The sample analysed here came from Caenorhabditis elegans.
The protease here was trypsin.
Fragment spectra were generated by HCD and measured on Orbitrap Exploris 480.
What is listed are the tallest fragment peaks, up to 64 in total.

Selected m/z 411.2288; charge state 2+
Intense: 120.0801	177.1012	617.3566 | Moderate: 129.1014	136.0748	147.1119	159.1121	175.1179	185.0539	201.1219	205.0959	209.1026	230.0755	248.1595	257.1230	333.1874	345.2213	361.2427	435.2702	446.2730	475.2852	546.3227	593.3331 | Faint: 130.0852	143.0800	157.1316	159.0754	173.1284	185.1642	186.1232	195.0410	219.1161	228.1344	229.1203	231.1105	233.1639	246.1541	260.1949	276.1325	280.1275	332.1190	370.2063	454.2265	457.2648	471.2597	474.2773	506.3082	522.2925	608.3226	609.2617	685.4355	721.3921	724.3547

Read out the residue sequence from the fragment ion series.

Precursor neutral mass is 820.443 Da (m/z 411.2288, charge state 2+).

From the C-terminus, the y series, with water plus one proton (19.018) as its origin:
y1 147.1119: +128.0941 = K
y2 248.1595: +101.0476 = T
y3 361.2427: +113.0832 = L/I
y4 475.2852: +114.0425 = N
y5 546.3227: +71.0375 = A
y6 617.3566: +71.0339 = A
End of the y ladder to MH+: 204.09 = possibly F + G

b fragments, read from the N-terminus, starting with one proton (1.007):
b2 205.0959: +204.0886 = possibly F + G
b3 276.1325: +71.0366 = A

Combined: <gap 204.0886>AANLTK. These steps give only the mass of each gap. Read L as L or I.

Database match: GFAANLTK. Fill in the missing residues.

204.0886: GF, 204.090 by calculation
Whole peptide: calculated 820.444 Da, measured 820.443.

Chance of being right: 99%
Explained peaks: 120.0801 -> imm(F), 129.1014 -> y1-H2O, 130.0852 -> y1-NH3, 143.0800 -> internal-AA, 147.1119 -> y1, 177.1012 -> a2, 205.0959 -> b2, 228.1344 -> internal-NL, 248.1595 -> y2, 257.1230 -> internal-AAN, 276.1325 -> b3, 361.2427 -> y3, 370.2063 -> internal-AANL, 475.2852 -> y4, 546.3227 -> y5, 617.3566 -> y6